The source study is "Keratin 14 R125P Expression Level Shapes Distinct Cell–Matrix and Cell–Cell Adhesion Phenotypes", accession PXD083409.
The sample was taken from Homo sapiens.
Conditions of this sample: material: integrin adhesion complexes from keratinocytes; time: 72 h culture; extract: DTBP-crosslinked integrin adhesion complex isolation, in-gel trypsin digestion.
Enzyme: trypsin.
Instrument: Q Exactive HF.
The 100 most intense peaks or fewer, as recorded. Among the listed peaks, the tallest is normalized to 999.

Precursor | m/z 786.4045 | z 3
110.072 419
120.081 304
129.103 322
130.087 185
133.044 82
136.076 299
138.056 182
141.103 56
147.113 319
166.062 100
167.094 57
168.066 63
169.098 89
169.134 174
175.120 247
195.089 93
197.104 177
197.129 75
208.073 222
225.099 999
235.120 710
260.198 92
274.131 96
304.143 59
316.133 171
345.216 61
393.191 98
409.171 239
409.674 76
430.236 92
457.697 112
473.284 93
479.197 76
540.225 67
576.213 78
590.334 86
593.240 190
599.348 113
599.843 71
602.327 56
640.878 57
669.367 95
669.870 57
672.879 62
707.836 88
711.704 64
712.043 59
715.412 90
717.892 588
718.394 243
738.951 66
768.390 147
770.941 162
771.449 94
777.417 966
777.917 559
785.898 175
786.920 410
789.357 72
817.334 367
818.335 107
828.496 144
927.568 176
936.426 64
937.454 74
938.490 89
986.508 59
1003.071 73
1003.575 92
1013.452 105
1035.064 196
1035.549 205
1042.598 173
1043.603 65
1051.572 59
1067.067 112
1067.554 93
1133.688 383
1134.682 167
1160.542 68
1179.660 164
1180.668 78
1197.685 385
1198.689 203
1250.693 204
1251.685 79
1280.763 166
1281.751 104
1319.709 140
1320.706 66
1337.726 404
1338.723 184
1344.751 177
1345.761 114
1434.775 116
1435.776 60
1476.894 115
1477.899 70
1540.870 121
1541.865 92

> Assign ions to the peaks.
147.11 y1, 260.20 y2, 1197.69 y10, 599.35 y10²⁺, 1344.75 y11, 672.88 y11²⁺, 1540.87 y13, 770.94 y13²⁺, 1067.07 y18²⁺, 711.70 y18³⁺, 225.10 b2, 393.19 b4, 540.23 b5, 817.33 b7, 409.17 b7²⁺, 457.70 b8²⁺, 1013.45 b9, 129.10 y1-H2O, 130.09 y1-NH3, 1133.69 y10-CH4SO, 640.88 y11-CH4SO²⁺, 1035.06 y18-CH4SO²⁺, 304.14 b3-H2O, 197.10 a2, 316.13 internal PAM[Oxidation], 479.20 internal PAM[Oxidation]Y, 593.24 internal PAM[Oxidation]YN, 110.07 Imm-H, 120.08 Imm-F, 136.08 Imm-Y, 409.67 b7²⁺ M+1, 712.04 y18³⁺ M+1, 771.45 y13²⁺ M+1, 818.34 b7 M+1, 1134.68 y10-CH4SO M+1, 1198.69 y10 M+1, 1345.76 y11 M+1, 1541.87 y13 M+1

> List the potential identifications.
1. SHPAM[Oxidation]YNPVFPM[Oxidation]NNRPIVIK (very strong)